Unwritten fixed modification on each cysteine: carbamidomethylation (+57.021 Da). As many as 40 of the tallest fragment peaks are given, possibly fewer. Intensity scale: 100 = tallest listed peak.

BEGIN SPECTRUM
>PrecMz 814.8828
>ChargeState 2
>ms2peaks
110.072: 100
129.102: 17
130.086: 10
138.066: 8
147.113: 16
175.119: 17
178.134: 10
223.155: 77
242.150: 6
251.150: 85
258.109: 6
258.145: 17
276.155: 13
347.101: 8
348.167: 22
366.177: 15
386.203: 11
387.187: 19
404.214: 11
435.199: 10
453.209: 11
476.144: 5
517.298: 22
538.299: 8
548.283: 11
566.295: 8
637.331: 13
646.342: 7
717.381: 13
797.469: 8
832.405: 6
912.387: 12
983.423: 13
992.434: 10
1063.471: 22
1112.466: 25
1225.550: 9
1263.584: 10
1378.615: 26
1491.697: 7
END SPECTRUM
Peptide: HLDSIACDAELQEK, 0.99
Modifications: only the fixed ones; Formula: C67H109N19O26S; Monoisotopic mass: 1627.7512 Da; Explained intensity: 94%; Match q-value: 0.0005; Measured neutral mass: 1627.751 Da
Explained peaks:
  147.113 y1
  276.155 y2
  404.214 y3
  517.298 y4
  646.342 y5
  717.381 y6
  832.405 y7
  992.434 y8
  1063.471 y9
  1263.584 y11
  1378.615 y12
  1491.697 y13
  251.150 b2
  366.177 b3
  453.209 b4
  566.295 b5
  637.331 b6
  912.387 b8
  983.423 b9
  1112.466 b10
  1225.550 b11
  129.102 y1-H2O
  130.086 y1-NH3
  258.145 y2-H2O
  386.203 y3-H2O
  387.187 y3-NH3
  348.167 b3-H2O
  435.199 b4-H2O
  548.283 b5-H2O
  223.155 a2
  538.299 a5
  242.150 internal-LQ
  258.109 internal-QE
  347.101 internal-ACD
  476.144 internal-CDAE
  110.072 imm H

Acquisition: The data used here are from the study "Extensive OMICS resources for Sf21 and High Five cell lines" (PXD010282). Species listed for the study: Spodoptera frugiperda and Trichoplusia ni. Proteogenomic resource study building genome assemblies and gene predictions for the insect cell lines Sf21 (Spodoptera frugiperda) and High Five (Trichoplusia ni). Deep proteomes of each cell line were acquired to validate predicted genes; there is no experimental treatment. Sample conditions: strain: Sf21; material: cells; extract: tryptic peptides, high pH reversed-phase prefractionated; method: MaxQuant Andromeda peak list, HCD FTMS. Protease for the digest: trypsin. The software merged each recognised isotope cluster into one peak at charge 1.